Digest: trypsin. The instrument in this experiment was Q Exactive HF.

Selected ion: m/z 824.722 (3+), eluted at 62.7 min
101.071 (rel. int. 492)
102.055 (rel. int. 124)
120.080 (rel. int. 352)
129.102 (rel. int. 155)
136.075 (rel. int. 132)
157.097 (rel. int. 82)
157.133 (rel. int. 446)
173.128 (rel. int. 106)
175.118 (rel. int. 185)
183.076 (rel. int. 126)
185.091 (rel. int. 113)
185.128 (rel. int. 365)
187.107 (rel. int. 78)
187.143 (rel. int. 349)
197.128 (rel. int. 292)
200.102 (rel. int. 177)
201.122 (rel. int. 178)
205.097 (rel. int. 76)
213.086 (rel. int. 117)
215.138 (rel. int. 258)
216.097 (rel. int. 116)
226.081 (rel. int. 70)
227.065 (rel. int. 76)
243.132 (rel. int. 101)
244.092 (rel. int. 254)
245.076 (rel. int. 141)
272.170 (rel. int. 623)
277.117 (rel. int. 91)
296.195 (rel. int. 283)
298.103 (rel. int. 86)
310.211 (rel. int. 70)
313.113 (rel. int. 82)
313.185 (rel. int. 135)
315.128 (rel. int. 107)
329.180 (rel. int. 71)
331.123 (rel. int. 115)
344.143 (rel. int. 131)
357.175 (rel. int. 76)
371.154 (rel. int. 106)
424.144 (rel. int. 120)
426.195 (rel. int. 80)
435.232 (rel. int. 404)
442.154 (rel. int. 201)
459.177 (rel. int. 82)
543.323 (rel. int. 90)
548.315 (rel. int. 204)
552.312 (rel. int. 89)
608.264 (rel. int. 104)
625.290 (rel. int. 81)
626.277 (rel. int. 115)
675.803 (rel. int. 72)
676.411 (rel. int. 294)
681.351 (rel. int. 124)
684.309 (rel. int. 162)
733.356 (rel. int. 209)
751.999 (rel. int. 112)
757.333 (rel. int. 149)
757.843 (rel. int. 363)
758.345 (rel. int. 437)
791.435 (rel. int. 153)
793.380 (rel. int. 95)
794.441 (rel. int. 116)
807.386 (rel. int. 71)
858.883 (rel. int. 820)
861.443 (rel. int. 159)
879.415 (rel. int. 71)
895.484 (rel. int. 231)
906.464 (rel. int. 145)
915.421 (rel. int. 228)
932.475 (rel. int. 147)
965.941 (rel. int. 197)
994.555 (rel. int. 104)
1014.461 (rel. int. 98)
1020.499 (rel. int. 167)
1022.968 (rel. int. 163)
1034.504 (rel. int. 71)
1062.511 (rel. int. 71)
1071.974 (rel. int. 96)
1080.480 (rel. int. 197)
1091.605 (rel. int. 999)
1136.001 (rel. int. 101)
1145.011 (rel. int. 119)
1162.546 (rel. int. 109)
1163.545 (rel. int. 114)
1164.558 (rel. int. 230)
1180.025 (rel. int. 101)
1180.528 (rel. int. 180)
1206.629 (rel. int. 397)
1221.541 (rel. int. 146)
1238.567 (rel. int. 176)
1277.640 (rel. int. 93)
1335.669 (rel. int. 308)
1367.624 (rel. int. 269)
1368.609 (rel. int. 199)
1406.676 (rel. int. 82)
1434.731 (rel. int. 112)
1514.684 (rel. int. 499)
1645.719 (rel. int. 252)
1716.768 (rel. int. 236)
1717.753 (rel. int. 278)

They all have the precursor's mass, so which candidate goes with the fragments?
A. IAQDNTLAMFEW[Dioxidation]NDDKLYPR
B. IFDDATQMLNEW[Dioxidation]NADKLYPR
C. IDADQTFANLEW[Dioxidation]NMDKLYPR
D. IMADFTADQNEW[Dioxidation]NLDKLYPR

A fits best. Compare the matched b and y ions: 23 for A, 7 for B, 7 for C and 7 for D.

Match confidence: fairly high
Annotation:
175.118 y1
272.170 y2
435.232 y3
548.315 y4
676.411 y5
791.435 y6
906.464 y7
1020.499 y8
1238.567 y9
1367.624 y10
684.309 y10²⁺
1514.684 y11
757.843 y11²⁺
1645.719 y12
1716.768 y13
858.883 y13²⁺
915.421 y14²⁺
965.941 y15²⁺
1022.968 y16²⁺
1080.480 y17²⁺
1180.025 y19²⁺
185.128 b2
313.185 b3
1221.541 y9-NH3
675.803 y10-NH3²⁺
1014.461 y16-NH3²⁺
1071.974 y17-NH3²⁺
1136.001 y18-NH3²⁺
625.290 b6-H2O
626.277 b6-NH3
157.133 a2
187.143 int(TL-CO)
197.128 int(TL-H2O)
200.102 int(AQ)
215.138 int(TL)
216.097 int(NT)
244.092 int(QD)
277.117 int(FE)
313.113 int(DNT-H2O)
315.128 int(AQD)
329.180 int(NTL)
331.123 int(DNT)
459.177 int(QDNT)
101.071 immonium Q
102.055 immonium E
120.080 immonium F
136.075 immonium Y
758.345 y11²⁺ iso1
1180.528 y19²⁺ iso1